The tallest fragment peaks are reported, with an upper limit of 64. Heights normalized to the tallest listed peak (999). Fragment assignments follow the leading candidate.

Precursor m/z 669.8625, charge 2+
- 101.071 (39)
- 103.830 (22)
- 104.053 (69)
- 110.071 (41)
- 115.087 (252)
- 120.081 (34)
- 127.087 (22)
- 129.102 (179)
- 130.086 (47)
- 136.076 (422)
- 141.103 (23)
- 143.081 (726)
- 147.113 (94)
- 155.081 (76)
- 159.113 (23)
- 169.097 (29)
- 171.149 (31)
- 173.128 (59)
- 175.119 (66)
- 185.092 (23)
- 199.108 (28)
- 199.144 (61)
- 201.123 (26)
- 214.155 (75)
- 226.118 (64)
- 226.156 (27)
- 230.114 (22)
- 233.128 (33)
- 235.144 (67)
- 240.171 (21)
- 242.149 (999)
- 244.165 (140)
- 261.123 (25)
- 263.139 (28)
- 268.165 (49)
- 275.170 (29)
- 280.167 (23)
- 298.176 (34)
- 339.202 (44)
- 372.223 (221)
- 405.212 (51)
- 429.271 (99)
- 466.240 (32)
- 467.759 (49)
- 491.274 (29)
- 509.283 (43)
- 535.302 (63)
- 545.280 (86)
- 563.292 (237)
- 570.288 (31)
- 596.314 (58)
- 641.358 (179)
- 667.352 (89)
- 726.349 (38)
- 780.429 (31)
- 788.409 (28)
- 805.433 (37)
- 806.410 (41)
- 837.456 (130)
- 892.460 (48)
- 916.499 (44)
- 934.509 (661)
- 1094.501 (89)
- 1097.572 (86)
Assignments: y1 +K = 147.113 | y2 +Q = 275.170 | y3 +P = 372.223 | y4 +H = 509.283 | y5 +S = 596.314 | y6 +A = 667.352 | y7 +L = 780.429 | y8 +G = 837.456 | y9 +P = 934.509 | y9++ = 467.759 | y10 +Y = 1097.572 | b1 +(carb)-V = 143.081 | b2 +V = 242.149 | b3 +Y = 405.212 | y1-H2O = 129.102 | y1-NH3 = 130.086 | y4-H2O = 491.274 | y9-H2O = 916.499 | a1 = 115.087 | a2 = 214.155 | internal-PG-CO = 127.087 | internal-PG = 155.081 | internal-PQ = 226.118 | internal-YP-CO = 233.128 | internal-VY-CO = 235.144 | internal-YP = 261.123 | internal-VY = 263.139 | internal-PGL = 268.165 | internal-PGLA = 339.202 | internal-PGLASH = 563.292 | imm. Q = 101.071 | imm. H = 110.071 | imm. Y = 136.076
Suggested sequence: (carb)-VVYPGLASHPQK, probability 85%; or something else, probability 15%
Molecular formula: C61H95N17O17; Theoretical neutral mass: 1337.7092 Da; Precursor error: +0.9 ppm; Explained intensity: 77%; Measured neutral mass: 1337.710 Da; Order taken from the database: none

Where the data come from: Sample organism: Prorocentrum donghaiense. Digest: trypsin. For these measurements the instrument was Q Exactive HF and fragmentation was done by HCD.